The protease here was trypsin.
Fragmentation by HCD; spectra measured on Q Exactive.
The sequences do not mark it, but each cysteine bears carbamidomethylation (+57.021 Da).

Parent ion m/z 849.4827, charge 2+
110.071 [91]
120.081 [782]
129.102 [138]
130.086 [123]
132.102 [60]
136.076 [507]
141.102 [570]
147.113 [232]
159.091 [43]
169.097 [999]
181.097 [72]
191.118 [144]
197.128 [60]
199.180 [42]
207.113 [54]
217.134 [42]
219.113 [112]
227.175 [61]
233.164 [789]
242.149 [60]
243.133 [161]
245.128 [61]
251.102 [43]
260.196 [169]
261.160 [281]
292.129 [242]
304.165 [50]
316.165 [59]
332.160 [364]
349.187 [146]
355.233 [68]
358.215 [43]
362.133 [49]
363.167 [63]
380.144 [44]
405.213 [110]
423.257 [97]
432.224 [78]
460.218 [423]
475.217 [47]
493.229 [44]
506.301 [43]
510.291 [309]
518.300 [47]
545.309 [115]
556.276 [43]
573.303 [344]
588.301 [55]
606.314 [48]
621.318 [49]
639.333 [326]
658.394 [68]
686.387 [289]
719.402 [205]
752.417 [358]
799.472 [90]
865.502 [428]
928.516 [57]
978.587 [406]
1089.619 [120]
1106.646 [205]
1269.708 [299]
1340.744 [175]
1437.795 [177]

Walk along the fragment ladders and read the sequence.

Neutral precursor mass: 1696.951 Da, from m/z 849.4827 at charge 2+.

y ions in order from the C-terminus, measured from water plus a proton (19.018):
y1 147.113: +128.095 = K
y2 260.196: +113.083 = L/I
y3 423.257: +163.061 = Y
y4 510.291: +87.034 = S
y5 639.333: +129.042 = E
y6 752.417: +113.084 = L/I
y7 865.502: +113.085 = L/I
y8 978.587: +113.085 = L/I
y9 1106.646: +128.059 = Q
y10 1269.708: +163.062 = Y
y11 1340.744: +71.036 = A
y12 1437.795: +97.051 = P
What is left from the last y ion to MH+: 260.16 = a gap that may be F + L/I (this step gives no order)

Take a proton (1.007) as the start and read the b series from the N-terminus:
b2 261.160: +260.153 = a gap that may be F + L/I (this step gives no order)
b3 358.215: +97.055 = P

Putting the steps together: <260.153>PAYQLLLESYLK. This is not a full sequence. L stands for leucine or isoleucine, which have the same mass.

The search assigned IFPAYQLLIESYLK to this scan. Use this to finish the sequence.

260.153 Da is IF, whose residues add up to 260.152.
The peptide's calculated mass is 1696.944 Da.

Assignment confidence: 99%
Peak assignments: 120.081 imm F, 129.102 y1-H2O, 130.086 y1-NH3, 136.076 imm Y, 141.102 int(PA-CO), 147.113 y1, 169.097 int(PA), 199.180 int(LL-CO), 217.134 int(FP-CO), 227.175 int(LL), 233.164 a2, 242.149 int(QL), 243.133 int(IE), 245.128 int(FP), 251.102 int(SY), 260.196 y2, 261.160 b2, 292.129 int(YQ), 316.165 int(FPA), 332.160 int(PAY), 355.233 int(QLL), 358.215 b3, 362.133 int(ESY-H2O), 363.167 int(AYQ), 380.144 int(ESY), 405.213 int(YQL), 423.257 y3, 460.218 int(PAYQ), 493.229 int(IESY), 510.291 y4, 518.300 int(YQLL), 545.309 y9-NH3^2, 573.303 int(PAYQL), 621.318 y5-H2O, 639.333 y5, 686.387 int(PAYQLL), 719.402 y12^2, 752.417 y6, 865.502 y7, 978.587 y8, 1089.619 y9-NH3, 1106.646 y9, 1269.708 y10, 1340.744 y11, 1437.795 y12